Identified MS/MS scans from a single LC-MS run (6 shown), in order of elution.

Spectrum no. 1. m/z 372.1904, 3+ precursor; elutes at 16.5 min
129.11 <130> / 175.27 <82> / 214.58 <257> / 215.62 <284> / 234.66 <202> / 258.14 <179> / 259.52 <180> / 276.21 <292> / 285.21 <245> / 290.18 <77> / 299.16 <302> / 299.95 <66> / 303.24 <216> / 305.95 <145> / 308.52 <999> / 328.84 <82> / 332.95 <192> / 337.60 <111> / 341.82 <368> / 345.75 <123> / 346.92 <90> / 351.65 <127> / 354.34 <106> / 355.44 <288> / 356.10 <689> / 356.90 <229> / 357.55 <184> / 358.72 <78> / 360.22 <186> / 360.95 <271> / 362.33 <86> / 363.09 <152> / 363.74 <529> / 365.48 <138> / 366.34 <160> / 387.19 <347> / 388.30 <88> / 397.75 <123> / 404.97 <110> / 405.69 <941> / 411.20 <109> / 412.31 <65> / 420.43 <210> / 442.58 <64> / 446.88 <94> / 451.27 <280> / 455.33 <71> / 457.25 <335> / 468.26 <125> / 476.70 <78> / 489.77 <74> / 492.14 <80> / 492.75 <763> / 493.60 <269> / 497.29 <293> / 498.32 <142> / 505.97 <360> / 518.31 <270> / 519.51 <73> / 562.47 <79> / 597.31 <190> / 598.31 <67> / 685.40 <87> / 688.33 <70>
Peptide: SSKMYLETR
Reliability: 98%
Other candidates: -
Peak identities:
mz,ion
175.27,y1 or b2
276.21,y2
285.21,b3-H2O
290.18,b5-H2O(2+)
299.16,b5(2+)
303.24,b3
356.10,b6(2+)
366.34,prec-H2O(3+)
420.43,b7(2+)
518.31,y4
597.31,b5
598.31,b5+i

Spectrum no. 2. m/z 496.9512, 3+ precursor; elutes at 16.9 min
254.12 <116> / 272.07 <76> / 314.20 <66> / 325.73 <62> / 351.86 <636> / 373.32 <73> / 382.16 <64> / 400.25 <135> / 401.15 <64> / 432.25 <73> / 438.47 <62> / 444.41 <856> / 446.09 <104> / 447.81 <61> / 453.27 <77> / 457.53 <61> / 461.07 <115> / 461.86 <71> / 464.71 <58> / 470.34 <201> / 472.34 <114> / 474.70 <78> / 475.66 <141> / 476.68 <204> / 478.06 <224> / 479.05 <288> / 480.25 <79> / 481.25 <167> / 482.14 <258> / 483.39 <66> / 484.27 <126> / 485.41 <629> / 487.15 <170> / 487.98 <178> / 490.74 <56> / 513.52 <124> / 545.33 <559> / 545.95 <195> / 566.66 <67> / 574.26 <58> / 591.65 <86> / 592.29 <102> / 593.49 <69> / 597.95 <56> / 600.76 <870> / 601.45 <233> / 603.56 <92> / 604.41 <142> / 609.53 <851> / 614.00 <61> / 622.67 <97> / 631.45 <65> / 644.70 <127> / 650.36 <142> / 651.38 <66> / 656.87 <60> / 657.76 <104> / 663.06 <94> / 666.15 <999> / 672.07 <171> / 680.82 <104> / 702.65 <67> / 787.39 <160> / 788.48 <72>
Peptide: ASLIDTLQLSSGRK
Reliability: 85%
Other candidates: -
Peak identities:
mz,ion
254.12,b3-H2O
272.07,b3
444.41,y12(3+)
601.45,b6
609.53,y11(2+)
663.06,b13-H2O(2+)
666.15,y12(2+)
672.07,b13(2+)

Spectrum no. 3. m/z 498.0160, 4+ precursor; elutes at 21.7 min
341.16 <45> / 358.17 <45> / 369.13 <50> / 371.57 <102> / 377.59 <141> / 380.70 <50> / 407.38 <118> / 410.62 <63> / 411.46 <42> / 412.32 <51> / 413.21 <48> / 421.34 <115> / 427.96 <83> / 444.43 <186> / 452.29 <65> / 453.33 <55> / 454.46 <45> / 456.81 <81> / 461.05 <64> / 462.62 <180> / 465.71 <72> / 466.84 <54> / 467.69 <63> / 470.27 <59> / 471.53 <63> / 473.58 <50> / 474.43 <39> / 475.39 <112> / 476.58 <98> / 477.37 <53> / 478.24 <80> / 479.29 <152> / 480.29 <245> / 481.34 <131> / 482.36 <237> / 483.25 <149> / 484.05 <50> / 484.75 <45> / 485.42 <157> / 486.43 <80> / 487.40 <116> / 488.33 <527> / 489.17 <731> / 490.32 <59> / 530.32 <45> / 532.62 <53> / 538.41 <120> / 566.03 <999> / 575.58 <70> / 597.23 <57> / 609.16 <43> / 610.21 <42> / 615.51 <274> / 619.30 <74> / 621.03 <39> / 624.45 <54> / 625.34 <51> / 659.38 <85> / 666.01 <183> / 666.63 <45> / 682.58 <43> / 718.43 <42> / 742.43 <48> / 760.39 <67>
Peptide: NRTGTETVFEKPKEGPAK
Reliability: 90%
Other candidates: -
Peak identities:
mz,ion
427.96,y8(2+)
444.43,y12(3+)
530.32,b5
566.03,y10(2+)
615.51,y11(2+)
659.38,b6
666.01,y12(2+)
760.39,b7

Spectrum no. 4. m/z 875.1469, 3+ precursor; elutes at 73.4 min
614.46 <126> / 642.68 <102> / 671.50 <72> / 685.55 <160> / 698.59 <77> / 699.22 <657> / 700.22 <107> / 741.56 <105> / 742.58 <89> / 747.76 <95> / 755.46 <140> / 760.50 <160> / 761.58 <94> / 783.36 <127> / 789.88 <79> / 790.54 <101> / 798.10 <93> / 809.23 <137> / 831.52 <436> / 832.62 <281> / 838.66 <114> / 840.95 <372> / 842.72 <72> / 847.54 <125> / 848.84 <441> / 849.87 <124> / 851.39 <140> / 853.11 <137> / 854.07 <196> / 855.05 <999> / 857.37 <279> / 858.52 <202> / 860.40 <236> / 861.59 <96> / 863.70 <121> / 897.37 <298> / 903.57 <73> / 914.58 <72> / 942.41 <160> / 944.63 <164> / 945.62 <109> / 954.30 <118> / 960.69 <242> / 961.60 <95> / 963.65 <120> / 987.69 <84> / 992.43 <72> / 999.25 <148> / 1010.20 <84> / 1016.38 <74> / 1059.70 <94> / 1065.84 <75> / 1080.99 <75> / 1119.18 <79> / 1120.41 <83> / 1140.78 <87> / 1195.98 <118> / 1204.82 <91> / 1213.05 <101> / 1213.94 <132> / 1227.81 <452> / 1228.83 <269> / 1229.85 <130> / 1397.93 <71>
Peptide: AKGEEILHKYNLPADLPQFIQAK
Reliability: 99%
Other candidates: -
Peak identities:
mz,ion
614.46,y11(2+)
642.68,b11(2+)
699.22,b12(2+)
741.56,b7
747.76,b13(2+)
783.36,b14(2+)
789.88,y20(3+)
831.52,y7
832.62,y7+i
897.37,b16(2+)
942.41,y16(2+)
944.63,y8
1059.70,y9
1213.05,y21(2+)
1227.81,y11
1228.83,y11+i

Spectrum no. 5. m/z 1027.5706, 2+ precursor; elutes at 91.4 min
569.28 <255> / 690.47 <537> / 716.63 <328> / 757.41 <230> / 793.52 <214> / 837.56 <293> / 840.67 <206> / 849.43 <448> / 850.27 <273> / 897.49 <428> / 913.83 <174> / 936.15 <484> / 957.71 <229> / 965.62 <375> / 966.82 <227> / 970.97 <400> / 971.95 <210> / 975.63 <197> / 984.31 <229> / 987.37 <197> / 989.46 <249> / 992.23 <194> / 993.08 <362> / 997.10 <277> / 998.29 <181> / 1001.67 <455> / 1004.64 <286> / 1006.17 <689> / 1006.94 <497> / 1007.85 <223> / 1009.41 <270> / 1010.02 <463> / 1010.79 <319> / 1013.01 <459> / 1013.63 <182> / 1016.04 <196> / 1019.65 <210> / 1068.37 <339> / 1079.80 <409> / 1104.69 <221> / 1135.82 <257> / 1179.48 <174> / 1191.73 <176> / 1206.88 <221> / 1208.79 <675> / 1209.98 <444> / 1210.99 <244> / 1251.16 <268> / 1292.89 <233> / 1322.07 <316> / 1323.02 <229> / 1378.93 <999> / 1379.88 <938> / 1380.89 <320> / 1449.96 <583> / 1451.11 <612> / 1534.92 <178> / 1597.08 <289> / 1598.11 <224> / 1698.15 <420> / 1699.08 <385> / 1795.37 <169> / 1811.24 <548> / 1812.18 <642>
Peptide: LATATFAGIENKFGLYLPK
Reliability: 99%
Other candidates: -
Peak identities:
mz,ion
690.47,y6
837.56,y7
840.67,y15-H2O(2+) or b16-H2O(2+)
957.71,b10-H2O
965.62,y8
975.63,b10
1079.80,y9
1191.73,y10-NH3
1208.79,y10
1209.98,y10+i
1322.07,y11
1323.02,y11+i
1378.93,y12
1379.88,y12+i
1449.96,y13
1451.11,y13+i
1534.92,b15
1597.08,y14
1598.11,y14+i
1698.15,y15
1699.08,y15+i
1811.24,b17
1812.18,b17+i

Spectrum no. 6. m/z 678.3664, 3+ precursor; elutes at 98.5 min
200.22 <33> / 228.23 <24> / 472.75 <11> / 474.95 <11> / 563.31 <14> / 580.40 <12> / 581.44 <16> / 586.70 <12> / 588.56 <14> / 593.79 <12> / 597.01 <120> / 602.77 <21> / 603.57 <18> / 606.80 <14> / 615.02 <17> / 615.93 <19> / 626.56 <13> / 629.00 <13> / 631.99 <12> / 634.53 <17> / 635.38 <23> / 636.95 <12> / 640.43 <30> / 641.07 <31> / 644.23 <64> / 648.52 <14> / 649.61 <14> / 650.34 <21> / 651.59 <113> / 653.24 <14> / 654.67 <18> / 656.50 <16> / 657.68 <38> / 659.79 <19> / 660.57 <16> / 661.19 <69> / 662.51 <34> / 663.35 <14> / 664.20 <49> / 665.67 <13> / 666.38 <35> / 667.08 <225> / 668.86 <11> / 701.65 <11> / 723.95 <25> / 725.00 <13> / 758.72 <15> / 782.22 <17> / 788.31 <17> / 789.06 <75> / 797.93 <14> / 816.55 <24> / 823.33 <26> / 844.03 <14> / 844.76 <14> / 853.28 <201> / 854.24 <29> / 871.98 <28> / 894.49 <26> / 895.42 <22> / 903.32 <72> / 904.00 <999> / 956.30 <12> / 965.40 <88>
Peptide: NLTEEM(ox)AGLDEIIVKLTK
Reliability: 90%
Other candidates: -
Peak identities:
mz,ion
200.22,a2
228.23,b2
597.01,y16-H2O(3+) or y16-NH3(3+)
602.77,y16(3+)
650.34,y12(2+)
667.08,b12(2+)
853.28,y15(2+)
894.49,y16-H2O(2+)

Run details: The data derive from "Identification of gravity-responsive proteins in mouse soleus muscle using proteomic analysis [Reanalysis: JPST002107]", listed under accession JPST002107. Material from Mus musculus was analysed. The sample: strain: C57BL/6J; material: soleus muscle; treatment: hindlimb unloading. Proteins were cut into peptides with trypsin. The instrument in this experiment was LTQ Orbitrap Elite. MS2 resolution: low (0.5 m/z tolerance).